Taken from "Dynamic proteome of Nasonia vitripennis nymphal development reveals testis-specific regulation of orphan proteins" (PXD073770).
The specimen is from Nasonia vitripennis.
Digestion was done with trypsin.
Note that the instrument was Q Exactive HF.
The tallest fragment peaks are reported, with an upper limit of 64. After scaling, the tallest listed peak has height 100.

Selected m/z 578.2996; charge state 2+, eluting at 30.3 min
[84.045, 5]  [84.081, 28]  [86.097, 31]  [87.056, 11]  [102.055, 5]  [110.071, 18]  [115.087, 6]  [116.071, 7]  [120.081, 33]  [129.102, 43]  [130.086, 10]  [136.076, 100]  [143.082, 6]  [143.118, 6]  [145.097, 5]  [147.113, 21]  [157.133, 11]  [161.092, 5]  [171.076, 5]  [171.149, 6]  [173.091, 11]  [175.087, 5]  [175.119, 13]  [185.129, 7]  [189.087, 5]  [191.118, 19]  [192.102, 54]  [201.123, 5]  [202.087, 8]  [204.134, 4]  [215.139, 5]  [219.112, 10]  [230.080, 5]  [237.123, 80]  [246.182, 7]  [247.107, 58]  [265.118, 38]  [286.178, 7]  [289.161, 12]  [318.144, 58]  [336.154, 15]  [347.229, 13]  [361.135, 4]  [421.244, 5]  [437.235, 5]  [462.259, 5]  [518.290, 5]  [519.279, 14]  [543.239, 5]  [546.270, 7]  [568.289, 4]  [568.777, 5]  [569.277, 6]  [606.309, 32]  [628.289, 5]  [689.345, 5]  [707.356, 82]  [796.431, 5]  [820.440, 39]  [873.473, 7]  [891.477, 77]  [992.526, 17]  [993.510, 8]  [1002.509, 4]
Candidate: YTALTSGDTVK
Reliability: confident
Error: +2.4 ppm
Explained intensity: 75%
Cleavages seen: 10 of 10
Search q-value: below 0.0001
Peaks accounted for: 147.113 is y1 | 246.182 is y2 | 347.229 is y3 | 462.259 is y4 | 519.279 is y5 | 606.309 is y6 | 707.356 is y7 | 820.440 is y8 | 891.477 is y9 | 992.526 is y10 | 265.118 is b2 | 336.154 is b3 | 129.102 is y1-H2O | 130.086 is y1-NH3 | 689.345 is y7-H2O | 873.473 is y9-H2O | 437.235 is y9-H2O²⁺ | 247.107 is b2-H2O | 318.144 is b3-H2O | 237.123 is a2 | 145.097 is internal TA-CO | 157.133 is internal AL-CO | 161.092 is internal TS-CO | 171.076 is internal TS-H2O | 173.091 is internal TA | 185.129 is internal AL | 189.087 is internal TS | 201.123 is internal TV | 215.139 is internal LT | 286.178 is internal TAL | 361.135 is internal TSGD | 84.081 is imm K-NH3 | 86.097 is imm L/I | 136.076 is imm Y